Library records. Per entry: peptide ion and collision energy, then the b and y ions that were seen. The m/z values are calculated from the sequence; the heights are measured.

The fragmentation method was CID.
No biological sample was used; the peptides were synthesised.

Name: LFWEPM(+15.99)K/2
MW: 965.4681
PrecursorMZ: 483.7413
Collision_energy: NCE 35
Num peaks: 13
147.113 1 y1
261.160 29 b2
294.148 1 y2
353.665 4 y5^2
391.201 9 y3
427.199 3 y6^2
447.239 4 b3
520.244 7 y4
576.282 4 b4
673.334 1 b5
706.323 100 y5
820.370 2 b6
853.391 4 y6

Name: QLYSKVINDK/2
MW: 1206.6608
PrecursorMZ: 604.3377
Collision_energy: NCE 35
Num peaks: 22
242.150 16 b2
262.140 15 y2
360.208 4 b6^2
376.183 36 y3
402.235 7 y7^2
405.213 17 b3
416.750 1 b7^2
483.766 36 y8^2
489.267 40 y4
492.245 5 b4
531.285 18 b9^2
540.308 18 y9^2
588.335 48 y5
620.340 2 b5
716.430 18 y6
719.409 9 b6
803.462 49 y7
832.493 12 b7
946.536 6 b8
966.525 100 y8
1061.563 22 b9
1079.609 5 y9

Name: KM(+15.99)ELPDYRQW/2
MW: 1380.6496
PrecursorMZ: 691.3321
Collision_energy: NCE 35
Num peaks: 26
205.097 1 y1
276.138 3 b2
308.162 1 b5^2
333.156 3 y2
384.177 1 y5^2
405.180 3 b3
432.704 3 y6^2
447.207 1 b7^2
489.246 10 y7^2
489.257 10 y3
518.264 16 b4
525.258 4 b8^2
553.767 2 y8^2
589.287 24 b9^2
615.317 3 b5
627.285 15 y9^2
652.320 100 y4
730.344 55 b6
767.347 5 y5
864.400 90 y6
893.407 3 b7
977.484 17 y7
1049.508 5 b8
1106.526 17 y8
1177.567 4 b9
1253.562 30 y9

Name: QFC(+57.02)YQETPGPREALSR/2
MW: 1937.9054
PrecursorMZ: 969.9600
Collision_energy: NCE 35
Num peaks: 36
276.134 3 b2
375.235 7 y3
436.165 13 b3
443.249 5 y8^2
446.272 57 y4
491.775 20 y9^2
542.299 75 y10^2
575.315 25 y5
599.228 11 b4
606.820 8 y11^2
670.849 14 y12^2
727.287 11 b5
731.416 6 y6
747.328 4 b12^2
752.381 37 y13^2
828.469 17 y7
832.396 44 y14^2
839.388 51 b14^2
856.329 20 b6
882.904 31 b15^2
885.490 15 y8
957.377 4 b7
982.543 38 y9
1083.591 100 y10
1111.451 4 b9
1208.504 1 b10
1212.633 6 y11
1340.692 4 y12
1364.605 11 b11
1493.648 29 b12
1503.755 2 y13
1564.685 6 b13
1663.786 2 y14
1677.769 7 b14
1764.801 21 b15
1810.854 1 y15

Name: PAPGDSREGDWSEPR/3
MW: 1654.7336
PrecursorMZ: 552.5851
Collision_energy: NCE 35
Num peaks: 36
169.097 2 b2
175.119 1 y1
201.111 1 y3^2
266.150 1 b3
272.172 5 y2
323.171 1 b4
337.666 1 y5^2
341.169 1 b7^2
395.180 1 y6^2
401.214 1 y3
434.201 1 b9^2
438.198 3 b5
488.212 1 y8^2
488.246 1 y4
491.715 2 b10^2
525.230 1 b6
566.263 1 y9^2
584.755 1 b11^2
609.779 15 y10^2
628.271 1 b12^2
667.292 1 y11^2
674.326 3 y5
681.331 1 b7
692.792 8 b13^2
695.803 2 y12^2
744.329 100 y13^2
779.848 4 y14^2
789.353 1 y6
810.374 1 b8
846.374 1 y7
867.396 1 b9
975.417 1 y8
982.422 1 b10
1168.502 1 b11
1218.550 1 y10
1255.534 1 b12

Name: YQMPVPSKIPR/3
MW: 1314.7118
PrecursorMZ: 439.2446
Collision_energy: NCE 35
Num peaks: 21
175.119 1 y1
257.179 1 y4^2
272.172 1 y2
292.129 24 b2
349.221 12 y6^2
385.256 6 y3
398.756 1 y7^2
423.170 6 b3
447.282 8 y8^2
512.802 100 y9^2
520.222 1 b4
571.307 1 b10^2
576.832 7 y10^2
600.383 1 y5
619.291 1 b5
697.436 4 y6
716.344 1 b6
796.504 1 y7
803.376 1 b7
893.557 1 y8
931.471 1 b8

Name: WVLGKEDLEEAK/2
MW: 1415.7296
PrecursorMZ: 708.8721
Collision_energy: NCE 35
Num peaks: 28
218.150 9 y2
286.155 23 b2
347.193 6 y3
357.203 1 b6^2
399.239 8 b3
456.261 3 b4
471.258 1 b8^2
476.235 7 y4
481.245 4 y8^2
509.756 6 y9^2
535.779 1 b9^2
566.298 100 y10^2
584.355 4 b5
589.319 40 y5
615.832 12 y11^2
635.819 1 b11^2
704.346 1 y6
713.398 1 b6
828.425 22 b7
833.389 51 y7
941.509 7 b8
961.484 17 y8
1018.505 68 y9
1070.552 17 b9
1131.589 88 y10
1199.594 26 b10
1230.658 3 y11
1270.631 13 b11

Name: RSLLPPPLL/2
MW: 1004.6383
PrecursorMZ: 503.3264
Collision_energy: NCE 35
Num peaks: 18
244.140 1 b2
245.186 1 y2
284.184 4 b5^2
332.711 12 b6^2
342.239 3 y3
357.224 1 b3
381.237 41 b7^2
437.779 55 b8^2
439.292 10 y4
470.309 100 b4
536.344 90 y5
567.361 9 b5
649.428 1 y6
664.414 2 b6
761.467 2 b7
762.512 1 y7
849.544 1 y8
874.551 13 b8

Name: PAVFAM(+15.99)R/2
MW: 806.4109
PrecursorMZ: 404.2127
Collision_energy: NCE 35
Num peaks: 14
169.097 59 b2
175.119 2 y1
268.166 36 b3
270.634 1 y4^2
320.168 4 y5^2
322.154 5 y2
355.686 1 y6^2
393.191 27 y3
415.234 7 b4
486.271 3 b5
540.260 84 y4
633.307 2 b6
639.328 100 y5
710.365 32 y6

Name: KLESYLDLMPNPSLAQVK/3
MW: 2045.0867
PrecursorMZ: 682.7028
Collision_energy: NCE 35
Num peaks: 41
223.142 1 y4^2
242.186 1 b2
246.181 1 y2
311.166 1 b5^2
323.200 1 y6^2
371.727 8 y7^2
374.240 1 y3
425.221 1 b7^2
428.748 1 y8^2
445.277 3 y4
458.261 1 b4
477.274 100 y9^2
481.763 10 b8^2
542.795 7 y10^2
547.284 16 b9^2
558.361 2 y5
595.810 2 b10^2
599.337 1 y11^2
621.324 5 b5
645.393 3 y6
652.831 7 b11^2
656.850 2 y12^2
701.358 1 b12^2
713.392 1 y13^2
734.408 3 b6
742.446 34 y7
801.416 1 b14^2
836.934 1 b15^2
838.440 1 y15^2
849.435 37 b7
856.489 3 y8
900.964 2 b16^2
902.961 1 y16^2
950.498 2 b17^2
953.541 58 y9
959.503 1 y17^2
962.519 24 b8
1084.582 2 y10
1093.560 67 b9
1304.656 2 b11
1312.693 1 y12

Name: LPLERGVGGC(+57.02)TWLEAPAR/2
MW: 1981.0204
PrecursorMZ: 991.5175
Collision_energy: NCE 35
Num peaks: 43
324.228 1 b3
343.209 10 y3
414.246 88 y4
440.256 1 b9^2
453.271 3 b4
520.271 1 b10^2
543.289 7 y5
552.269 1 y9^2
609.290 15 y11^2
609.372 15 b5
656.373 10 y6
658.824 1 y12^2
663.835 3 b12^2
666.393 5 b6
687.335 1 y13^2
720.377 5 b13^2
765.386 100 y14^2
765.462 100 b7
784.898 2 b14^2
820.417 6 b15^2
822.483 7 b8
829.907 14 y15^2
842.452 13 y7
879.505 4 b9
904.462 3 b17^2
934.975 7 y17^2
943.500 15 y8
1039.535 3 b10
1103.530 7 y9
1140.583 5 b11
1160.552 10 y10
1217.573 38 y11
1316.642 9 y12
1326.662 8 b12
1373.663 56 y13
1439.746 12 b13
1529.764 1 y14
1568.789 76 b14
1639.826 20 b15
1658.807 1 y15
1736.879 1 b16
1771.891 1 y16
1807.916 10 b17

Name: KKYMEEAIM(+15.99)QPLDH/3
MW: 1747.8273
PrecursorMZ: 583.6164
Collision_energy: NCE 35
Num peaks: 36
192.598 1 y3^2
241.124 3 y4^2
257.197 1 b2
271.104 7 y2
276.154 7 b4^2
378.671 24 y6^2
384.188 5 y3
405.197 7 b6^2
420.261 3 b3
435.213 29 y7^2
440.715 19 b7^2
470.731 17 y8^2
481.241 81 y4
497.257 52 b8^2
535.253 5 y9^2
551.301 16 b4
570.775 44 b9^2
599.774 2 y10^2
609.299 16 y5
634.804 69 b10^2
665.294 5 y11^2
680.344 14 b5
683.331 1 b11^2
739.873 15 b12^2
746.826 7 y12^2
756.334 100 y6
797.386 26 b13^2
809.386 16 b6
810.873 21 y13^2
869.419 13 y7
880.423 31 b7
940.456 8 y8
993.507 18 b8
1069.498 1 y9
1140.543 2 b9
1268.601 3 b10

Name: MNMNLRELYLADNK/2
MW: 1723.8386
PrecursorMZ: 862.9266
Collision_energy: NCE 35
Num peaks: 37
246.091 1 b2
261.156 19 y2
376.183 11 y3
377.131 2 b3
445.205 1 b7^2
447.220 16 y4
483.251 1 y8^2
491.174 1 b4
501.747 1 b8^2
560.304 18 y5
561.301 4 y9^2
583.278 1 b9^2
604.258 2 b5
617.843 2 y10^2
639.820 3 b10^2
674.865 3 y11^2
675.339 3 b11^2
723.367 19 y6
732.852 4 b12^2
740.385 8 y12^2
760.359 9 b6
789.874 4 b13^2
797.406 7 y13^2
836.451 10 y7
889.402 11 b7
965.494 4 y8
1002.486 36 b8
1121.595 7 y9
1165.549 55 b9
1234.679 3 y10
1278.633 64 b10
1348.722 3 y11
1349.670 46 b11
1464.697 100 b12
1479.762 2 y12
1578.740 12 b13
1593.805 1 y13

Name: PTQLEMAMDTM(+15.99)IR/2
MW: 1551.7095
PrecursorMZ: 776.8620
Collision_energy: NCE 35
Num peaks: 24
288.203 9 y2
327.166 24 b3
427.199 3 y7^2
435.238 16 y3
440.250 30 b4
536.286 69 y4
557.240 13 y9^2
569.293 49 b5
651.313 49 y5
700.333 39 b6
728.336 25 y12^2
771.371 2 b7
782.354 25 y6
853.391 89 y7
902.411 25 b8
984.431 100 y8
1017.438 36 b9
1113.474 81 y9
1118.486 19 b10
1226.558 40 y10
1265.521 14 b11
1354.616 12 y11
1378.605 19 b12
1455.664 1 y12